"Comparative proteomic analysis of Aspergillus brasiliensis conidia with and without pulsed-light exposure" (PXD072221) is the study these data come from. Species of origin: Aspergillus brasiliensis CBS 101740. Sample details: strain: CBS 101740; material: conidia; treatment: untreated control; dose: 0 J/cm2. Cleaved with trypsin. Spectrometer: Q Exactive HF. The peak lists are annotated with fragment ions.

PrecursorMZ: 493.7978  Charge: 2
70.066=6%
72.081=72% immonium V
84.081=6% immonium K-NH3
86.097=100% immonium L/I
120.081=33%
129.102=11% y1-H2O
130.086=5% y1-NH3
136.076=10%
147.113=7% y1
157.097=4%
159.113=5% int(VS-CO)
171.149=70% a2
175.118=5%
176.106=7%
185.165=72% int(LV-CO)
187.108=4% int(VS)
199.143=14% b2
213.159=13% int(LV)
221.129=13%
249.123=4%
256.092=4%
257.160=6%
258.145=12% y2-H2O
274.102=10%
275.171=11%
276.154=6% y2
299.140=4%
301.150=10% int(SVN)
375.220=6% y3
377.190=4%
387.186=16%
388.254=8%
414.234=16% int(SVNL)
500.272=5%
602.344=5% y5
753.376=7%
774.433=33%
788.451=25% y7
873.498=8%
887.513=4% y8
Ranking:
#1 VVSVNLVEK: near certain
Chemical formula: C44H79N11O14 | Monoisotopic mass: 985.5808 Da | Matched intensity: 70% | From protein: Protein transport protein SEC31 (ASPBRDRAFT_39048, A0A1L9UYA8) | Neutral mass: 985.581 Da